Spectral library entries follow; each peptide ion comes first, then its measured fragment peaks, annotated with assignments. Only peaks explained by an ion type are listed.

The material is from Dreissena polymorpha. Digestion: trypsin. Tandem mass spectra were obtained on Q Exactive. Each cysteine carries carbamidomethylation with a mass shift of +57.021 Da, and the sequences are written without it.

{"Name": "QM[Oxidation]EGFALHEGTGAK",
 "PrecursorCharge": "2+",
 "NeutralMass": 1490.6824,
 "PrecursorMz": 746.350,
 "peakList": [[110.071, 24, "imm. H"], [120.081, 20, "imm. F"], [129.102, 96, "y1-18"], [130.086, 27, "y1-17"], [147.113, 41, "y1"], [212.102, 17, "b2-64"], [218.149, 8, "y2"], [258.090, 10, "b2-18"], [259.074, 68, "b2-17"], [275.171, 31, "y3"], [276.101, 20, "b2"], [376.218, 7, "y4"], [388.117, 9, "b3-17"], [433.241, 52, "y5"], [445.138, 67, "b4-17"], [456.702, 6, "b8-18^2"], [544.276, 29, "y11^2"], [562.283, 58, "y6"], [592.211, 29, "b5-17"], [599.799, 6, "y12-18^2"], [608.803, 7, "y12^2"], [628.772, 8, "b12-18^2"], [663.244, 9, "b6-17"], [673.299, 9, "b13^2"], [681.335, 7, "y7-18"], [682.324, 6, "y13^2"], [699.342, 100, "y7"], [737.345, 81, "precursor-18^2"], [737.841, 81, "precursor-17^2"], [775.348, 8, "b7-18"], [812.424, 61, "y8"], [883.464, 78, "y9"], [1030.533, 27, "y10"], [1042.437, 7, "b9-17"], [1087.548, 46, "y11"], [1198.596, 10, "y12-18"], [1216.606, 54, "y12"]]}
Assignment confidence: firm, 99%